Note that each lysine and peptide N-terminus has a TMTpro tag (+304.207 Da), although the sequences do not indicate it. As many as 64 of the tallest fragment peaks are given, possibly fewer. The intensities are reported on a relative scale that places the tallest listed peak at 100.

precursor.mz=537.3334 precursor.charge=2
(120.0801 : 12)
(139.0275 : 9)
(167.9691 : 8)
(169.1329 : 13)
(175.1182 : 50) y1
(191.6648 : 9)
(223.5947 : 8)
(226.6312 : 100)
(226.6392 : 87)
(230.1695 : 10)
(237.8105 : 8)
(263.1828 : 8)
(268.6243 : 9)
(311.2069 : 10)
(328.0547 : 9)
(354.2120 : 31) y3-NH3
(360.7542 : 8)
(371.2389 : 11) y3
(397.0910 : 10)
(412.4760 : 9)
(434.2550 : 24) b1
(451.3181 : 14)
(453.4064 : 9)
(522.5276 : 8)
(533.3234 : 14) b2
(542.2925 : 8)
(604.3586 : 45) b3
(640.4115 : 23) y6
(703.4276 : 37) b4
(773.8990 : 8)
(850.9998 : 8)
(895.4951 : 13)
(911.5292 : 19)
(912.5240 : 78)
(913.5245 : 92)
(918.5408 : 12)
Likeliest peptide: EVAVPVR [95%]
Mods: only the fixed ones
Elemental formula: C42[13C]7H85N11[15N]2O13
Calculated mass: 1072.6565 Da
Protein's organism: Mus musculus
Precursor neutral mass: 1072.652 Da

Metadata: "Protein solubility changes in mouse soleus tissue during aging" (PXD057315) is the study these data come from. This one is from Mus musculus. Tissue fractions run on short gels, in-gel trypsin digestion, 18-plex TMT labelling, basic pH reverse phase fractionation, nano C18 LC-MS/MS (90 min gradient) on Orbitrap Exploris 480, data-dependent HCD. Recorded for this sample: run type: fraction series; material: soleus muscle; fraction: 54. Digestion was done with trypsin. Note that the data were acquired on Orbitrap Exploris 480 with HCD fragmentation.